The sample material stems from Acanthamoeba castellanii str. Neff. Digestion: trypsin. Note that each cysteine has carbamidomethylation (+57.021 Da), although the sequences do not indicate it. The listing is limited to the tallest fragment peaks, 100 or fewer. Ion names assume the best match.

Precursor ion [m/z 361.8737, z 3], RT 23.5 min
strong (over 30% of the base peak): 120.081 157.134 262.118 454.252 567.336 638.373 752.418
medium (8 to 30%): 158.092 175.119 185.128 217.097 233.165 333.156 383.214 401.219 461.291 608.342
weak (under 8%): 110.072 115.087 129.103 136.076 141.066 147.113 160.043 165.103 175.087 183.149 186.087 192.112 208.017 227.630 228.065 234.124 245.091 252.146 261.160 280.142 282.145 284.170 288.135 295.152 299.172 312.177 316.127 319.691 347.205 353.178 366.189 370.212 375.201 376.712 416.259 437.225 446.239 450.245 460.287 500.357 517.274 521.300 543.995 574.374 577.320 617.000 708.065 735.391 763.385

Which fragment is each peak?
175.119 = y1 | 312.177 = y2 | 383.214 = y3 | 192.112 = y3^2 | 454.252 = y4 | 227.630 = y4^2 | 567.336 = y5 | 284.170 = y5^2 | 638.373 = y6 | 319.691 = y6^2 | 752.418 = y7 | 376.712 = y7^2 | 450.245 = y8^2 | 185.128 = b2 | 446.239 = b4 | 517.274 = b5 | 158.092 = y1-NH3 | 295.152 = y2-NH3 | 366.189 = y3-NH3 | 437.225 = y4-NH3 | 735.391 = y7-NH3 | 157.134 = a2 | 186.087 = internal-NA | 233.165 = internal-LF-CO | 234.124 = internal-FN-CO | 261.160 = internal-LF | 262.118 = internal-FN | 280.142 = internal-AAH | 299.172 = internal-NAI | 333.156 = internal-FNA | 375.201 = internal-LFN | 110.072 = H immonium | 120.081 = F immonium

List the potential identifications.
{"ALFNAIAAHR": "very high"}

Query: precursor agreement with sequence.
The calculated m/z comes out at 361.8734, for an error of +0.7 ppm.

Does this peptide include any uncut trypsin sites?
Zero.